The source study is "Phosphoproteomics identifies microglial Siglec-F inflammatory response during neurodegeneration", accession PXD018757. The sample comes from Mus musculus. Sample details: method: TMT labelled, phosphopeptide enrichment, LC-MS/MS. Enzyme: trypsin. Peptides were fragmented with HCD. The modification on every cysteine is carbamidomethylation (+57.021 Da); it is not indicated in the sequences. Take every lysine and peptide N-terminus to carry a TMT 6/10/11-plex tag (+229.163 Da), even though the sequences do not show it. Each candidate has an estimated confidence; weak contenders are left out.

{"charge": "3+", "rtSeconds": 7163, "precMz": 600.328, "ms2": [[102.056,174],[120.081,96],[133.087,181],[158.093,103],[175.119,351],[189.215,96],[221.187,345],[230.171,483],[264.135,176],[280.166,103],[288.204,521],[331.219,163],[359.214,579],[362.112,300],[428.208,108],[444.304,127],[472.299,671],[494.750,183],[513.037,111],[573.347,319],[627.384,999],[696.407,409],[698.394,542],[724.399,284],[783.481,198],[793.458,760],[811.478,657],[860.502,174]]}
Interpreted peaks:
102.06	immonium E
158.09	y1-NH3
175.12	y1
230.17	tag ion
288.20	y2
331.22	a1
359.21	b1
362.11	internal PPS[Phospho]
444.30	a2
472.30	b2
494.75	y8^2
573.35	a3
627.38	y5
696.41	y6-H3PO4
698.39	b4
783.48	a5
811.48	b5
What it could be:
1. ELEPLPPS[Phospho]PLELR	very high
Formula: C76[13C]4H133N17[15N]O26P
Residues the ladder does not order: E3-P4, P6-S8, P9-E11